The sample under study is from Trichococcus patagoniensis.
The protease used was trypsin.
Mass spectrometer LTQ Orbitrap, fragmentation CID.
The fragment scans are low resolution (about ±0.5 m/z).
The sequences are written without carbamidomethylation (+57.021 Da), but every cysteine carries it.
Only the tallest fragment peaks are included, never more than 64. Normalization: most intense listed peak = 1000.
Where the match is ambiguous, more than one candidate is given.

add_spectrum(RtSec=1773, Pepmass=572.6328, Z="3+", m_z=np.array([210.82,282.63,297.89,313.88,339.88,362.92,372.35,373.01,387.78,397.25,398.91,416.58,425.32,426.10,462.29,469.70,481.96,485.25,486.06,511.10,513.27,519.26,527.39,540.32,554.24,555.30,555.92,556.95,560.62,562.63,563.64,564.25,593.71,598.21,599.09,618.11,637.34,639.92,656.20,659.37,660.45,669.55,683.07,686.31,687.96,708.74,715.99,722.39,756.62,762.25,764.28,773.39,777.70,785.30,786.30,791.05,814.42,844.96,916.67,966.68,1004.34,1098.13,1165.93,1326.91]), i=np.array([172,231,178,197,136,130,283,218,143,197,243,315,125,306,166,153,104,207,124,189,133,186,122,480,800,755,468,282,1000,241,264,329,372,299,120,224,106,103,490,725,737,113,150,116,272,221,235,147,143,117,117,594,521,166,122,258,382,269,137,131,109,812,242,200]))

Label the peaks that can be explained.
462.29 (y4+), 519.26 (y5+ +G), 762.25 (y8+ +SGV), 1004.34 (y10+ +IE), 659.37 (y13++ +GQQ), 708.74 (y14++ +V), 773.39 (y15++ +E), 785.30 (b16++)

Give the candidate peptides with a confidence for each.
GIEVGQQIESGVGSDIK (very strong, 98%)

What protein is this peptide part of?
Large ribosomal subunit protein uL2 (rplB, A0A2T5IPC1), residues 109 to 125.

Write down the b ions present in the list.
b16.

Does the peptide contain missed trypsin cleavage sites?
It has none.